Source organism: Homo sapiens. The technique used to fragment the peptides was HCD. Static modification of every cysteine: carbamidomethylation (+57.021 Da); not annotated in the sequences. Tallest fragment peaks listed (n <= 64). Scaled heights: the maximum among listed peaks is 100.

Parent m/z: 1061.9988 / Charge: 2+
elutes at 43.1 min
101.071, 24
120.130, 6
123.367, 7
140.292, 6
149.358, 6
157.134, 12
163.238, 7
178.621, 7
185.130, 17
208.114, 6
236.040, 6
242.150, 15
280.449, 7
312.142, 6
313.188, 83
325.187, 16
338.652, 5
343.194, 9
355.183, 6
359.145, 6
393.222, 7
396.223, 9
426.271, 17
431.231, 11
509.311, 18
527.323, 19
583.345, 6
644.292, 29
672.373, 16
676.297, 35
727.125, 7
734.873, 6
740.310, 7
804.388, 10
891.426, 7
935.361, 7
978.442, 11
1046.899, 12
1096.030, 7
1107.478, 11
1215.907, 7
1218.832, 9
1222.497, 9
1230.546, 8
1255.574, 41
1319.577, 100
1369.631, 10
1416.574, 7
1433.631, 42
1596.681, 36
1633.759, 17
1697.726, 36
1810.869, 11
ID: AIQLTYNPDESSKPNM[+15.9949]IDA (confidence 0.99)
Chemical formula: C90H143N23O34S | Calculated monoisotopic mass: 2121.9889 Da | Mass error: -2.7 ppm | Intensity explained: 73% | Cleavages seen: 11 of 18 | Source protein: Fibrinogen gamma chain (FGG, P02679) | Residues: 89-107
Identified fragments: 101.071 -> Q immonium; 157.134 -> a2; 185.130 -> b2; 242.150 -> internal-IQ; 313.188 -> b3; 325.187 -> internal-QLT-H2O; 343.194 -> internal-QLT; 426.271 -> b4; 509.311 -> b5-H2O; 527.323 -> b5; 644.292 -> internal-PDESSK; 672.373 -> b6-H2O; 676.297 -> y6; 804.388 -> y7; 891.426 -> y8; 978.442 -> y9; 1107.478 -> y10; 1255.574 -> y12-CH4SO; 1319.577 -> y12; 1416.574 -> y13-NH3; 1433.631 -> y13; 1596.681 -> y14; 1697.726 -> y15